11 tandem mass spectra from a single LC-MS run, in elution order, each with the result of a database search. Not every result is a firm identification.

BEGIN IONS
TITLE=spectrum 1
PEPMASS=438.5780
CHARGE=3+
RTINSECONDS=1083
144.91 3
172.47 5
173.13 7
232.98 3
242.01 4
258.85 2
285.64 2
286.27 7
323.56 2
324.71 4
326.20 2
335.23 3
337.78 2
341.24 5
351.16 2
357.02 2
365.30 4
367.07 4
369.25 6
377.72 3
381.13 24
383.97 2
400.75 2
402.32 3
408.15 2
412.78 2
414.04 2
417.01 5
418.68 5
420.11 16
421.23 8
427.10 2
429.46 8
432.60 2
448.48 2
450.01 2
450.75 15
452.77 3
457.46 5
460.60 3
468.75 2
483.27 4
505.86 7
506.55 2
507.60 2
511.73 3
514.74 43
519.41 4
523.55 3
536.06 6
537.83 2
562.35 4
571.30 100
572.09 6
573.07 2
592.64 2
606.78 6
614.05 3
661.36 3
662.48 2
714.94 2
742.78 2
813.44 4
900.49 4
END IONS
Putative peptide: TAIQSLEPGNKR - very high
Cleavages seen: 5 of 11
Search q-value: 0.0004
Taxon: Trichococcus patagoniensis
Peak identities: b2 173.13 | y10+++ 381.13 | y8++ 450.75 | b5-H2O 483.27 | y9++ 514.74 | y5 571.30 | y7 813.44 | y8 900.49

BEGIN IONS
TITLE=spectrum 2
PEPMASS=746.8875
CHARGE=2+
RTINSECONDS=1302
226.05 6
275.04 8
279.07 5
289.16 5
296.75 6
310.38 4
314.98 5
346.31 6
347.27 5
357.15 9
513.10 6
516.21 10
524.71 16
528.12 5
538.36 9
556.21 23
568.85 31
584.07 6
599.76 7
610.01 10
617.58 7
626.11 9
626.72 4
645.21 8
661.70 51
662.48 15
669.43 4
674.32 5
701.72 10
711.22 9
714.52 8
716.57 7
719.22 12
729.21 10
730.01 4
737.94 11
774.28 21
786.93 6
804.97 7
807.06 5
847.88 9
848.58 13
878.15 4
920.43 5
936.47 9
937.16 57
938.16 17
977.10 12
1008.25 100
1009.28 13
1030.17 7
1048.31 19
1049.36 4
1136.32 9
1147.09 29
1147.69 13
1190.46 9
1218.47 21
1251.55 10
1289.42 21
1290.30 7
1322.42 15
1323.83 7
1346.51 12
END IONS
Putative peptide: AVADKAYEEAVAAGK - very high
Cleavages seen: 14 of 14
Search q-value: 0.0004
Taxon: Trichococcus patagoniensis
Peak identities: y3 275.04 | y4 346.31 | b4 357.15 | y6 516.21 | b10++ 524.71 | a6 528.12 | b6 556.21 | y11++ 568.85 | y12++ 626.11 | y7 645.21 | y13++ 661.70 | y14++ 711.22 | b7 719.22 | prec-H2O++ 737.94 | y8 774.28 | y9-NH3 920.43 | y9 937.16 | y9 13C 938.16 | b9 977.10 | y10 1008.25 | y10 13C 1009.28 | b10 1048.31 | b10 13C 1049.36 | y11 1136.32 | a12 1190.46 | b12 1218.47 | y12 1251.55 | b13 1289.42 | b13 13C 1290.30 | y13 1322.42 | b14 1346.51

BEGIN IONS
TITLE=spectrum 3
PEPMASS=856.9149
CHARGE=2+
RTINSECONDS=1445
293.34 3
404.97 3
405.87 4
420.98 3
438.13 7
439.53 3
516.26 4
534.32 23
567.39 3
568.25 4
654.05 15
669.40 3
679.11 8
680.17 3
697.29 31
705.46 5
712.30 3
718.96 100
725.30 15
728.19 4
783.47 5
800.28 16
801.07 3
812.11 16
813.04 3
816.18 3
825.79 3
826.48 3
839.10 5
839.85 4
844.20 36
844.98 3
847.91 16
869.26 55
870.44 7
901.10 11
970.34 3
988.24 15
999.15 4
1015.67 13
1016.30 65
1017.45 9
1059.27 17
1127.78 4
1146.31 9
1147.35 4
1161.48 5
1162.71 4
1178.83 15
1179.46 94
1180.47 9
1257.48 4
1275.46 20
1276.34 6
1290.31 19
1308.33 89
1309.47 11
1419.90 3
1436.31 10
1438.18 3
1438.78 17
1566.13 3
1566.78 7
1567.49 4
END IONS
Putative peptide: LYKEYFGSASEYQK - very high
Cleavages seen: 11 of 13
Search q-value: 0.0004
Taxon: Trichococcus patagoniensis
Peak identities: b3 404.97 | y3-NH3 420.98 | y3 438.13 | b4-H2O 516.26 | b4 534.32 | y5 654.05 | b5-H2O 679.11 | b5 697.29 | y12++ 718.96 | y6 725.30 | y13++ 800.28 | y7 812.11 | y7 13C 813.04 | a6 816.18 | b6 844.20 | prec-H2O++ 847.91 | y8 869.26 | y8 13C 870.44 | b7 901.10 | b8-H2O 970.34 | b8 988.24 | y9-NH3 999.15 | y9 1016.30 | y9 13C 1017.45 | b9 1059.27 | b10 1146.31 | b10 13C 1147.35 | y10 1179.46 | y10 13C 1180.47 | b11-H2O 1257.48 | b11 1275.46 | b11 13C 1276.34 | y11-H2O 1290.31 | y11 1308.33 | y11 13C 1309.47 | y12 1436.31

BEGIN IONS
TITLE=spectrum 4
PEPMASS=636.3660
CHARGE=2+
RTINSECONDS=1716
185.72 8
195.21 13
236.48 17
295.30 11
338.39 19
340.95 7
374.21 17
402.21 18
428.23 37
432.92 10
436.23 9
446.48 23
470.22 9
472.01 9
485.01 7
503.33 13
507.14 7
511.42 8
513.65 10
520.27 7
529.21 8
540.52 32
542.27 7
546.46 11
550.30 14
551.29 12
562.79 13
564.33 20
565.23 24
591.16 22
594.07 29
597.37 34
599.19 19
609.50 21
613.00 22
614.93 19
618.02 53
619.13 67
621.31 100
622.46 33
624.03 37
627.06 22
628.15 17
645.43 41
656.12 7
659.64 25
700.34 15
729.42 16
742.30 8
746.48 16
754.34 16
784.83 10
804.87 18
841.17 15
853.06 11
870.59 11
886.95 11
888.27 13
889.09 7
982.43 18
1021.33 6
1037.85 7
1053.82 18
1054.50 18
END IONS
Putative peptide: AVVALSAEEAIAK - high
Cleavages seen: 2 of 12
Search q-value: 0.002
Taxon: Trichococcus patagoniensis
Peak identities: y4 402.21 | b5-H2O 436.23 | y11-H2O++ 542.27 | b9 870.59 | b11 1054.50

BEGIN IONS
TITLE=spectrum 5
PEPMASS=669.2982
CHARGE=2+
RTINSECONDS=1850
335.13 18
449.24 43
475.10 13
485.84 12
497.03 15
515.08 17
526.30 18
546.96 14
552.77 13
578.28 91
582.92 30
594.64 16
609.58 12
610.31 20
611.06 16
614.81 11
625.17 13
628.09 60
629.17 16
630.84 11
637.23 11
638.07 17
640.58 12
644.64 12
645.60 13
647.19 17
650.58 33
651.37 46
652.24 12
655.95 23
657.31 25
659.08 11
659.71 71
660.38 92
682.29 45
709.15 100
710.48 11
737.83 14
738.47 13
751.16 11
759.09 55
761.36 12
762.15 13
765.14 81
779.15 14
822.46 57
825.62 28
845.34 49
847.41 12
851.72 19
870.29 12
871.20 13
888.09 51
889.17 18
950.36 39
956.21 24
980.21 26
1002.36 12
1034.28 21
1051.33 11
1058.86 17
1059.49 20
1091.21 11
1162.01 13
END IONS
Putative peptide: FMTLYGGGEPHE - high
Cleavages seen: 4 of 11
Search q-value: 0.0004
Taxon: Trichococcus patagoniensis
Peak identities: y6 625.17 | prec-H2O++ 660.38 | y7 682.29 | y8 845.34 | y10 1059.49

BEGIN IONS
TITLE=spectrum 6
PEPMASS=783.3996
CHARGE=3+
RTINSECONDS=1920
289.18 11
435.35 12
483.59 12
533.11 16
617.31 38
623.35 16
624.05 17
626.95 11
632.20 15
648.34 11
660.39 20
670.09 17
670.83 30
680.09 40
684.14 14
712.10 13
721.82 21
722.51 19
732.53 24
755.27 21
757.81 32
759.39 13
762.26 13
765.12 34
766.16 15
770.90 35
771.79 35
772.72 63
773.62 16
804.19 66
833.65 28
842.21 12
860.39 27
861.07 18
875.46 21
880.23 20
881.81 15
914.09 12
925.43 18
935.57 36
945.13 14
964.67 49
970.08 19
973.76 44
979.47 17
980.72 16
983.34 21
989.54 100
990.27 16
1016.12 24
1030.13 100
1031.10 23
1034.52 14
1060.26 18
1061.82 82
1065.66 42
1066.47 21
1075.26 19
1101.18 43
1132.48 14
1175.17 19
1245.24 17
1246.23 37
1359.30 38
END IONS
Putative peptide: VVATQQGSAAFDAINADETGIAAK - very high
Cleavages seen: 17 of 23
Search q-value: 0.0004
Taxon: Trichococcus patagoniensis
Peak identities: y3 289.18 | b13++ 624.05 | b6 626.95 | b14++ 680.09 | b7 684.14 | b8 770.90 | b16++ 772.72 | y8 804.19 | b9 842.21 | y18++ 861.07 | y19++ 925.43 | b19++ 945.13 | b20-H2O++ 964.67 | b20++ 973.76 | y20++ 989.54 | b21++ 1030.13 | b11 1060.26 | b22++ 1065.66 | y22++ 1075.26 | b23++ 1101.18 | b12 1175.17 | b13 1246.23 | b14 1359.30

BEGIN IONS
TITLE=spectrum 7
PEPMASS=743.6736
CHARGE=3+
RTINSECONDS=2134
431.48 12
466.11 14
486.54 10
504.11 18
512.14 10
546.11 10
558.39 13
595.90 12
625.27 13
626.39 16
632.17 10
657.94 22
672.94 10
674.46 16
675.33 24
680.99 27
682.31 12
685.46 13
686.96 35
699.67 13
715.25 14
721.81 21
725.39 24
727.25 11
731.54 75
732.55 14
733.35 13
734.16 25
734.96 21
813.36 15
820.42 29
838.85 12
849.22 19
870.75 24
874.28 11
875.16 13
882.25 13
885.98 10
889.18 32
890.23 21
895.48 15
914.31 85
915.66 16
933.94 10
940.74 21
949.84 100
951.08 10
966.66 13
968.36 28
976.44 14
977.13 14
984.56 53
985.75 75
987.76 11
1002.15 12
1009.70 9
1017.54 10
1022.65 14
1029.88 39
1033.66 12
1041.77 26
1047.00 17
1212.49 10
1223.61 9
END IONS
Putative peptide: GLC(+57.02)ASTGM(+15.99)DAMTHAIEGYVTK - moderate / GLC(+57.02)ASTGMDAM(+15.99)THAIEGYVTK - very low
Taxon: Trichococcus patagoniensis
Peak identities under the best match: y11++ 625.27 | b13++ 675.33 | y19+++ 686.96 | y15++ 820.42 | y17++ 914.31 | y18++ 949.84 | y9 1017.54 | y19++ 1029.88 | b12 1212.49

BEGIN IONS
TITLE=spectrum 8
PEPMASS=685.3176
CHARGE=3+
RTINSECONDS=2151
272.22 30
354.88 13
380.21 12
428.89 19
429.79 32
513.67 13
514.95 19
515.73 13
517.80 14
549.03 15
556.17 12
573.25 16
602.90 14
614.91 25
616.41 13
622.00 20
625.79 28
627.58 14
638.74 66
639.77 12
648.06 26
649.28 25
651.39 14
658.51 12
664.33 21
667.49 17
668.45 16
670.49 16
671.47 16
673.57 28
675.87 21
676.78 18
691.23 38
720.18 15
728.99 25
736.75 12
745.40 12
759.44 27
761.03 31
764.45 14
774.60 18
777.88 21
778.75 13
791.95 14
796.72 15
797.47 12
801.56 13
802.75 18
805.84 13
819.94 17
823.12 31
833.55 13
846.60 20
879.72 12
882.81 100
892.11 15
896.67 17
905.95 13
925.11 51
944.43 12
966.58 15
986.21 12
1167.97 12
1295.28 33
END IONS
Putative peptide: LIC(+57.02)DIYM(+15.99)PDGTPFAGDPR - high
Cleavages seen: 7 of 17
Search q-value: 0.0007
Taxon: Trichococcus patagoniensis
Peak identities: y2 272.22 | y5 514.95 | b5 614.91 | y12++ 638.74 | b11++ 648.06 | y13++ 720.18 | b13-H2O++ 761.03 | b14-H2O++ 796.72 | b14++ 805.84 | b16-H2O++ 882.81 | b7 925.11 | b11 1295.28

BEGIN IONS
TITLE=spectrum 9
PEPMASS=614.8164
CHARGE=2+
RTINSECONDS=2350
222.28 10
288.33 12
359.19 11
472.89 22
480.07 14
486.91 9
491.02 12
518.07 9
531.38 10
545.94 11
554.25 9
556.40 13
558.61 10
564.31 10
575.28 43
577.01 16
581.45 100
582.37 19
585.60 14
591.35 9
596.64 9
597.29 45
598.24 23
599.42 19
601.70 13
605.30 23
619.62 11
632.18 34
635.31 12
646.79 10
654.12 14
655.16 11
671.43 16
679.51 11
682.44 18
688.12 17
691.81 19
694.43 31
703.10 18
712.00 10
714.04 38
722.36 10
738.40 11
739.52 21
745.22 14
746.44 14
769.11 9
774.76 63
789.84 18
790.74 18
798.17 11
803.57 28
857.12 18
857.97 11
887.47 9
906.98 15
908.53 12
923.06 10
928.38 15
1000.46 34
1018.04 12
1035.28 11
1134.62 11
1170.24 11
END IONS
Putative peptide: EVFDYSSLIR - high
Cleavages seen: 3 of 9
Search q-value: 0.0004
Taxon: Trichococcus patagoniensis
Peak identities: y2 or y5++ 288.33 | b4 491.02 | y5 575.28 | b5 654.12 | y6 738.40 | y8 1000.46

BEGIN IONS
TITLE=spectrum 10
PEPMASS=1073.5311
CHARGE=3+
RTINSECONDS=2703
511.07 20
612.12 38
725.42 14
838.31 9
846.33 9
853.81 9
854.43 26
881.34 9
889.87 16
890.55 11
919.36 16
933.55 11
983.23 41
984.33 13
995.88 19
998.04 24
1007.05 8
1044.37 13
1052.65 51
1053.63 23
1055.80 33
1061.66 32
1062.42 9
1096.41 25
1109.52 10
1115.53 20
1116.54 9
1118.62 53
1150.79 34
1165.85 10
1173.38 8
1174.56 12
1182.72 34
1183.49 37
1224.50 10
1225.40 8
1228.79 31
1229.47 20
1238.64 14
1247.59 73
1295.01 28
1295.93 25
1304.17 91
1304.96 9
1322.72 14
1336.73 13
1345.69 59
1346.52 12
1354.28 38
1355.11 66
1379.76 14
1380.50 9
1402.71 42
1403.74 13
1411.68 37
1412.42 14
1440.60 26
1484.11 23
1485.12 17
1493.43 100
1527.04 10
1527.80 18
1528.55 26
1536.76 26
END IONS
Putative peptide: FALENGMRPVIGTTGFSSEQLEELTNYSK - very high
Cleavages seen: 18 of 28
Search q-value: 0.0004
Taxon: Trichococcus patagoniensis
Peak identities: y4 511.07 | y5 612.12 | y6 725.42 | b16++ 846.33 | y7 854.43 | b17++ 889.87 | b8 919.36 | b18++ 933.55 | y8 983.23 | y8 13C 984.33 | y18++ 995.88 | b19++ 998.04 | y19++ 1052.65 | b20++ 1061.66 | y9 1096.41 | b21-H2O++ 1109.52 | b10 1115.53 | b10 13C 1116.54 | b21++ 1118.62 | y21++ 1150.79 | b22++ 1183.49 | y10 1224.50 | y10 13C 1225.40 | y22++ 1228.79 | b23-H2O++ 1238.64 | b23++ 1247.59 | b24-H2O++ 1295.01 | b24++ 1304.17 | y24++ 1322.72 | b25-H2O++ 1345.69 | b25++ 1355.11 | y25++ 1379.76 | b26-H2O++ 1402.71 | b26++ 1411.68 | y12 1440.60 | b27-H2O++ 1484.11 | b27++ 1493.43

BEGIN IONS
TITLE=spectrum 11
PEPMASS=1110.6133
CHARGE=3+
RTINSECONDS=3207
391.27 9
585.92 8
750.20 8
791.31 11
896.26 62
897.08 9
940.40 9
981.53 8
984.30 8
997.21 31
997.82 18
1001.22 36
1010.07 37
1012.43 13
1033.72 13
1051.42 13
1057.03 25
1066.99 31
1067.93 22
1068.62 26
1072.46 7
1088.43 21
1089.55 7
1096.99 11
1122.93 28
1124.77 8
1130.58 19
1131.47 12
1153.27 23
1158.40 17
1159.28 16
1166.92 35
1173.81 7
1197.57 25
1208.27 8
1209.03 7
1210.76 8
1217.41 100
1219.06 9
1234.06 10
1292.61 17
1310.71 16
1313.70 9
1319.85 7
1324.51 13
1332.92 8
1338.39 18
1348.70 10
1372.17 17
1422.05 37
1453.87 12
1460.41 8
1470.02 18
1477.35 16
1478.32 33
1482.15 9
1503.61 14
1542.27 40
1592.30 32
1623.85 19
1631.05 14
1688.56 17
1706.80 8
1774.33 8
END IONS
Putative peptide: KVGMTQFFTANGELVPVTVIEATPNVVLQVK - high
Cleavages seen: 8 of 30
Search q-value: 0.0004
Taxon: Trichococcus patagoniensis
Peak identities: y8 896.26 | y8 13C 897.08 | y9 997.21 | a9 1012.43 | b20++ 1066.99 | y10 1068.62 | b22-H2O++ or b22-NH3++ 1158.40 | b22++ 1166.92 | y11 1197.57 | b23++ 1217.41 | y12-H2O 1292.61 | y12 1310.71 | b27++ 1422.05 | b28-H2O++ 1470.02 | b30++ 1592.30 | b15 1623.85 | y16 1706.80

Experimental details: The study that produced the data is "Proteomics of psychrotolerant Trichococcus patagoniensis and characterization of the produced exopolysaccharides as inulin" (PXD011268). The sample was obtained from Trichococcus patagoniensis. Cells lysed by French press; 40 µg protein run briefly on SDS gel, Coomassie stained, reduced and carbamidomethylated, cut into 4 slices, in-gel trypsin digestion; nanoLC–LTQ-Orbitrap XL MS/MS. Experimental condition: strain: DSM 18806T; material: cells; treatment: growth at 30 °C; extract: French press lysate, in-gel tryptic digest; fraction: gel slice c. Proteins were digested with trypsin. Fragmentation | CID. Low-resolution MS/MS; allow 0.5 m/z on fragment masses.